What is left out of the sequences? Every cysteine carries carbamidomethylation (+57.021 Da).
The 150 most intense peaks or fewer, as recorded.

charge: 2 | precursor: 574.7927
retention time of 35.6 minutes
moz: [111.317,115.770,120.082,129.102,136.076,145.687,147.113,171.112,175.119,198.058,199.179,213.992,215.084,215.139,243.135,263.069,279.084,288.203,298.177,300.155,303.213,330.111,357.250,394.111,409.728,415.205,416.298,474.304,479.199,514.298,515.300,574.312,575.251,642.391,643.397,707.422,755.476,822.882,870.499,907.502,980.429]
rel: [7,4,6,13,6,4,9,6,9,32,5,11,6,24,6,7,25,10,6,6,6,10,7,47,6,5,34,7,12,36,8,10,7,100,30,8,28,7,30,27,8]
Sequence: M[Oxidation]MDIPEIRK, probability 70% or MM[Oxidation]DIPEIRK, probability 30%
Localization is not certain.
Protein match: Protein CMSS1 (CMSS1, Q9BQ75)
Residues: 247-255
Species: Homo sapiens
Neutral mass: 1147.571 Da
Peak annotations, taking the likeliest candidate:
- 147.113: y1
- 303.213: y2
- 416.298: y3
- 642.391: y5
- 755.476: y6
- 870.499: y7
- 279.084: b2
- 394.111: b3
- 129.102: y1-H2O
- 215.084: b2-CH4SO
- 330.111: b3-CH4SO
- 215.139: internal-EI-CO
- 243.135: internal-EI
- 643.397: y5 iso1

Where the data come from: The sample was obtained from Homo sapiens. The enzyme used for digestion was trypsin. Fragmented by HCD.